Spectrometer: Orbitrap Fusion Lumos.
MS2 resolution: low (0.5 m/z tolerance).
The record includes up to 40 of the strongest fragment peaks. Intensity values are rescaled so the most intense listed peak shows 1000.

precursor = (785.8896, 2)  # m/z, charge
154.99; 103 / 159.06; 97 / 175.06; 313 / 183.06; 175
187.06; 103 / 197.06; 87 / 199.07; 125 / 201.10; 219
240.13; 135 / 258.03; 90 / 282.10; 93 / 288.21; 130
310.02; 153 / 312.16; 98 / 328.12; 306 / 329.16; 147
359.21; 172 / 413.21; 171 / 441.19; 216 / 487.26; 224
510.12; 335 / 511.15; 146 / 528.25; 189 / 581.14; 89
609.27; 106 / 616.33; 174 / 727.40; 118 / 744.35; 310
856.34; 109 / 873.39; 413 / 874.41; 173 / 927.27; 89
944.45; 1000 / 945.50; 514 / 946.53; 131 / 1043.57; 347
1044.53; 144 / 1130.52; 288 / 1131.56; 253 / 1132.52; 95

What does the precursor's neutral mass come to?
Neutral mass: 1569.765 Da; formula: (m/z − 1.00728) × 2.

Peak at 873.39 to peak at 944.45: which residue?
The difference is 71.06, which corresponds to alanine (A), residue mass 71.04.

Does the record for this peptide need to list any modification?
Yes (ammonia loss on the N-terminus).

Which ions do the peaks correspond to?
175.06 -> y1, 199.07 -> b2, 288.21 -> y2, 310.02 -> b3-H2O, 328.12 -> b3, 359.21 -> y3, 413.21 -> a4, 441.19 -> b4, 487.26 -> y4, 510.12 -> b5-H2O, 528.25 -> b5, 609.27 -> b6-H2O, 616.33 -> y5, 727.40 -> y6-NH3, 744.35 -> y6, 856.34 -> y7-NH3, 873.39 -> y7, 874.41 -> y7 13C, 944.45 -> y8, 945.50 -> y8 13C, 1043.57 -> y9, 1044.53 -> y9 13C, 1130.52 -> y10, 1131.56 -> y10 13C

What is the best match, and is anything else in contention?
[-17.0265]-QSELSVAEQEQALR (very strong, 99%)

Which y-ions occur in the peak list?
y1, y2, y3, y4, y5, y6, y7, y8, y9 and y10.